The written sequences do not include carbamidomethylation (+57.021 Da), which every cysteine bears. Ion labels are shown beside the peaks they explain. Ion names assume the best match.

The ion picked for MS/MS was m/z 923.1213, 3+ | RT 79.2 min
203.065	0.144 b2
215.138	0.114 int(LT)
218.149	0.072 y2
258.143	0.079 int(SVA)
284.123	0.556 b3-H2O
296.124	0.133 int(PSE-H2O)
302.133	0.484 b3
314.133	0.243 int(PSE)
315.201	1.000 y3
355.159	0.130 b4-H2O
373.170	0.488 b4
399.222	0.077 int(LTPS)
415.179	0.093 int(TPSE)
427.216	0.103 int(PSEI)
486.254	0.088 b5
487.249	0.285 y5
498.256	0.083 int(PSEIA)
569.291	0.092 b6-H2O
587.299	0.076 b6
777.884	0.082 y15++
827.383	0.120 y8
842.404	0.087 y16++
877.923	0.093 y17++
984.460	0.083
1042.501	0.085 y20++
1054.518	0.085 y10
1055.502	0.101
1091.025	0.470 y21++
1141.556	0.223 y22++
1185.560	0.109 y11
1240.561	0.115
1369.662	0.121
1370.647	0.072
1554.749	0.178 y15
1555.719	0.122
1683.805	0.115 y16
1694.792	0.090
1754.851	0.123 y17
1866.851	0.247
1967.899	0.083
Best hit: DSVALTPSEIAEGQALMARPQDGDPAK, 0.99
Modified residues: none
Molecular formula: C116H191N33O43S
Precursor error: -2.7 ppm
Intensity explained: 86%
Bond coverage: 15 of 26
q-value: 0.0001
Organism: Nitrospira moscoviensis

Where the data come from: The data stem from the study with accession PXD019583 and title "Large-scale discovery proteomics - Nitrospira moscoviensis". Sample species: Nitrospira moscoviensis. The sample: run type: fraction series; strain: M-1; genome: NZ_CP011801.1; material: cells; medium: NOB mineral salts medium with nitrite; setting: membrane bioreactor, steady state; extract: soluble protein fraction, high pH reversed-phase fractionated; fraction: high pH fraction 4. Digestion protease: trypsin. Instrument | Q Exactive.